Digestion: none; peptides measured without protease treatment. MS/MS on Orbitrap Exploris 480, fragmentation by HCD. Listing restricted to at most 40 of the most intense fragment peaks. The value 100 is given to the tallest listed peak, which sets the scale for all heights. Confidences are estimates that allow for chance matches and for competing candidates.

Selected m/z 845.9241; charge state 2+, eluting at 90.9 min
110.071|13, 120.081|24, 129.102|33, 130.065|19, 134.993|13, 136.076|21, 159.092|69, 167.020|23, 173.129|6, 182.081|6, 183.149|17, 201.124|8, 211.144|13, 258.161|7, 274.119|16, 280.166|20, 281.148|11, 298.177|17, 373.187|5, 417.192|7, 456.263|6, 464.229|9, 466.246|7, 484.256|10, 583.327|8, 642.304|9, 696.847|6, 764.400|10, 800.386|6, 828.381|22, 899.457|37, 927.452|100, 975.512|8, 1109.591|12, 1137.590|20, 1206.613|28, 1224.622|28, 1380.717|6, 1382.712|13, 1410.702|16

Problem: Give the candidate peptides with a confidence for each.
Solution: RMEPQWVPISWVY
Confidence in the match: almost certain
Other candidates: n/a

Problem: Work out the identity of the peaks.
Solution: b7+ at 927.452, Imm-W at 159.092, a7+ at 899.457, b10-H2O+ at 1206.613, b10+ at 1224.622, b6+ at 828.381, Imm-Y at 136.076, b9+ at 1137.590, internal-PIS-H2O at 280.166, internal-PIS at 298.177, internal-PI-CO at 183.149, b11+ at 1410.702, internal-SW at 274.119, a11+ at 1382.712, internal-PI at 211.144, a9+ at 1109.591, y2+ at 281.148, internal-PISW at 484.256, y6+ at 764.400, b5+ at 642.304, b7++ at 464.229, internal-IS at 201.124, internal-PISWV at 583.327, b3+ at 417.192, a6+ at 800.386, y1+ at 182.081, internal-IS-CO at 173.129, b11-H2O++ at 696.847, internal-SWV at 373.187